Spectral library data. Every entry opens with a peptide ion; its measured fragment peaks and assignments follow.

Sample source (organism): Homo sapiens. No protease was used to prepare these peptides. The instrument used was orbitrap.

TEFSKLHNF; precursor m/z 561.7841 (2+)
84.045 11 Imm-E-H2O
84.082 28 Imm-K-NH3
86.097 59 Imm-L/I
87.056 7 Imm-N
88.040 6
101.071 11
102.056 10 Imm-E
110.072 100 Imm-H
120.081 46 Imm-F
129.103 39
136.076 70
140.071 9
165.055 14
166.087 5 y1+
168.066 14
182.082 26
185.092 12
203.103 79 a2+
218.878 7
231.098 61 b2+
235.110 5 int(FS)
251.151 10 int(LH)
252.109 6 int(HN)
263.103 9 y2-NH3+
280.130 10 y2+
369.263 9
376.162 9
417.190 23 y3+
530.273 5 y4+
583.355 9
613.349 11
658.367 7 y5+
718.423 14
727.391 7 y6-H2O+
728.382 10
745.401 17 y6+
746.418 55
875.448 6 y7-NH3+
892.467 36 y7+
1121.565 17
Confidence in the match: confident, 99%

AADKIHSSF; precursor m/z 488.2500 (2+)
70.066 45
72.082 25
74.061 11
84.045 17
84.081 82 Imm-K-NH3
86.097 73 Imm-L/I
87.056 12
88.040 11 Imm-D
102.055 13
104.053 52
110.072 75 Imm-H
115.087 92 a2+
120.081 47 Imm-F
129.103 100
136.076 76
143.082 71 b2+
149.074 13
165.055 16
166.087 49 y1+
175.071 20 int(SS)
182.081 15
225.098 14 int(HS)
226.119 10
235.117 15
244.130 13 int(DK)
251.150 13 int(IH)
253.118 33 y2+
327.214 13
459.198 12 y4-H2O+
475.239 20
477.209 29 y4+
481.277 20 b5-H2O+
494.274 19 int(DKIH)
499.288 18 b5+
581.299 12
608.349 13 a6+
636.351 23 b6+
716.466 12
718.385 12 y6+
833.417 42 y7+
Confidence in the match: confident, 99%

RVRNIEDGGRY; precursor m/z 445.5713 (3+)
102.056 4 Imm-E
110.072 5
112.087 3 Imm-R-NH3
115.087 2
129.103 4
136.076 9 Imm-Y
149.046 5
165.055 3
167.056 17
182.081 4 y1+
206.643 3 b3++
219.528 1
223.064 2
225.044 3
263.665 2 b4++
268.171 2
289.161 5
321.157 2 y2-NH3+
341.018 5
342.997 3
359.029 100
395.252 2 b3-NH3+
404.190 3
429.090 6
439.894 4 p-NH3+++
452.225 18 y4+
499.263 2 b9++
509.295 11 b4-NH3+
556.796 2
567.253 11 y5+
594.384 2
622.382 3 b5-NH3+
678.285 2 y6-H2O+
696.293 7 y6+
883.475 12 b7+
1014.537 2
1154.603 7
1171.629 69
1275.648 9
1334.694 97 p+
Confidence in the match: confident, 99%